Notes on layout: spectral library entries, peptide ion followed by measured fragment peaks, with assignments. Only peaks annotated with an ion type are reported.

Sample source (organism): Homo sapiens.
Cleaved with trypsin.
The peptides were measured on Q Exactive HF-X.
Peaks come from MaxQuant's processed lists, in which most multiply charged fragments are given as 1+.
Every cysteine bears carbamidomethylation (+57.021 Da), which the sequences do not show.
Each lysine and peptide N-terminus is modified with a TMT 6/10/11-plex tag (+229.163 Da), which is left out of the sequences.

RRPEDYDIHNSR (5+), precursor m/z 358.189
(110.07 675) (imm. H)
(112.09 56) (imm. R-NH3)
(136.08 153) (imm. Y)
(158.09 104) (y1-NH3)
(175.12 534) (y1)
(230.17 262) (tag ion)
(262.15 77) (y2)
(376.19 276) (y3)
(513.25 269) (y4)
(866.47 221) (b5-NH3)
(883.50 999) (b5)
(1144.56 145) (b7-NH3)
(1161.59 589) (b7)
Conf.: near certain

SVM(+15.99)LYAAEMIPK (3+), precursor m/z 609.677
(102.06 184) (imm. E)
(104.05 46) (imm. M)
(136.08 298) (imm. Y)
(230.17 462) (tag ion)
(237.17 69) (y2(2+))
(376.28 999) (y1)
(473.33 575) (y2)
(563.31 209) (b3)
(676.39 250) (b4)
(811.46 59) (a5)
(839.46 196) (b5)
(910.49 113) (b6)
(1110.57 46) (b8)
Conf.: near certain

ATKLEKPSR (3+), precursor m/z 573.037
(102.06 51) (imm. E)
(112.09 90) (imm. R-NH3)
(157.11 54) (y1-H2O)
(158.09 51) (y1-NH3)
(175.12 410) (y1)
(230.17 999) (tag ion)
(273.21 80) (a1)
(301.21 142) (b1)
(342.18 42) (y3-NH3)
(359.20 167) (y3)
(402.26 50) (b2)
(567.03 101) (parent-H2O(3+))
(699.44 52) (y4-NH3)
(716.46 324) (y4)
(845.51 98) (y5)
(958.59 48) (y6)
(973.65 60) (a5)
(1001.64 208) (b5)
(1315.85 69) (y7)
(1358.90 86) (b6)
(1416.90 120) (y8)
Conf.: near certain

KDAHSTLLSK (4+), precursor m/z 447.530
(110.07 373) (imm. H)
(187.14 36) (internal TL-CO)
(209.10 23) (internal AH)
(215.14 15) (internal TL)
(230.17 260) (tag ion)
(376.28 287) (y1)
(445.30 20) (y2-H2O)
(463.31 999) (y2)
(558.38 27) (y3-H2O)
(576.39 397) (y3)
(689.48 74) (y4)
(702.46 786) (b2)
(745.50 68) (a3)
(773.49 741) (b3)
(882.56 919) (a4)
(910.55 978) (b4)
(969.59 183) (a5)
(979.57 644) (b5-H2O)
(997.58 433) (b5)
(1070.64 182) (a6)
(1080.62 321) (b6-H2O)
(1098.63 180) (b6)
(1183.72 63) (a7)
(1193.70 35) (b7-H2O)
(1211.72 23) (b7)
Conf.: near certain